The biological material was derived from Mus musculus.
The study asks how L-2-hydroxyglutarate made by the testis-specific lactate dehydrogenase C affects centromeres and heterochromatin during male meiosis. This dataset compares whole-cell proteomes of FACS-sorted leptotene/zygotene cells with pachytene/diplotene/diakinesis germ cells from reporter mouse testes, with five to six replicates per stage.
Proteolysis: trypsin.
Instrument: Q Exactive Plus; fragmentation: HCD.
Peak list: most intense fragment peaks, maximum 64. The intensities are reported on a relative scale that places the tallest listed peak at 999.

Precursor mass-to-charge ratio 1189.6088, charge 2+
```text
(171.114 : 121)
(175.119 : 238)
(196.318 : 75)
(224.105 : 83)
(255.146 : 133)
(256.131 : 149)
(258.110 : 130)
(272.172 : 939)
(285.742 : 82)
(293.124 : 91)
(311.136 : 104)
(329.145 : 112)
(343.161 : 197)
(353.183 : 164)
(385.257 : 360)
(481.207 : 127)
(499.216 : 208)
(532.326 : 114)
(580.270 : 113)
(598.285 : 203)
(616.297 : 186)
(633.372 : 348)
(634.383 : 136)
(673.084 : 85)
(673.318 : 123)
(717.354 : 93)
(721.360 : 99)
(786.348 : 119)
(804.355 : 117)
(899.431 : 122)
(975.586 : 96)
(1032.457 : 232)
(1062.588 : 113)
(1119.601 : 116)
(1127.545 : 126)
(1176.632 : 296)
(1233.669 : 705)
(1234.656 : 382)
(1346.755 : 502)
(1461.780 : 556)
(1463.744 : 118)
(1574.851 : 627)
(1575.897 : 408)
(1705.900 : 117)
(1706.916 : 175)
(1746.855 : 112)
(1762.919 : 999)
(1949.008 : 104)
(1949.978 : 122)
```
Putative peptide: TPGSSSVGMLDLGGGSTQITFLPR
Match confidence: secure
Modified residues: none; Molecular formula: C102H168N28O35S; Monoisotopic mass: 2377.1948 Da; Cleavages seen: 17 of 23; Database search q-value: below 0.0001; Measured neutral mass: 2377.203 Da
Fragment ions:
```text
(171.114 : 121) <a2+>
(175.119 : 238) <y1+>
(196.318 : 75) <n/a>
(224.105 : 83) <n/a>
(255.146 : 133) <y2-NH3+>
(256.131 : 149) <b3+>
(258.110 : 130) <n/a>
(272.172 : 939) <y2+>
(285.742 : 82) <n/a>
(293.124 : 91) <n/a>
(311.136 : 104) <n/a>
(329.145 : 112) <int PGSS>
(343.161 : 197) <b4+>
(353.183 : 164) <n/a>
(385.257 : 360) <y3+>
(481.207 : 127) <n/a>
(499.216 : 208) <b6-H2O+>
(532.326 : 114) <y4+>
(580.270 : 113) <n/a>
(598.285 : 203) <b7-H2O+>
(616.297 : 186) <b7+>
(633.372 : 348) <y5+>
(634.383 : 136) <n/a>
(673.084 : 85) <n/a>
(673.318 : 123) <b8+>
(717.354 : 93) <n/a>
(721.360 : 99) <n/a>
(786.348 : 119) <b9-H2O+>
(804.355 : 117) <b9+>
(899.431 : 122) <b10-H2O+>
(975.586 : 96) <n/a>
(1032.457 : 232) <b11+>
(1062.588 : 113) <y9+>
(1119.601 : 116) <y10+>
(1127.545 : 126) <b12-H2O+>
(1176.632 : 296) <y11+>
(1233.669 : 705) <y12+>
(1234.656 : 382) <n/a>
(1346.755 : 502) <y13+>
(1461.780 : 556) <y14+>
(1463.744 : 118) <n/a>
(1574.851 : 627) <y15+>
(1575.897 : 408) <n/a>
(1705.900 : 117) <y16+>
(1706.916 : 175) <y16+ M+1>
(1746.855 : 112) <n/a>
(1762.919 : 999) <y17+>
(1949.008 : 104) <y19+>
(1949.978 : 122) <n/a>
```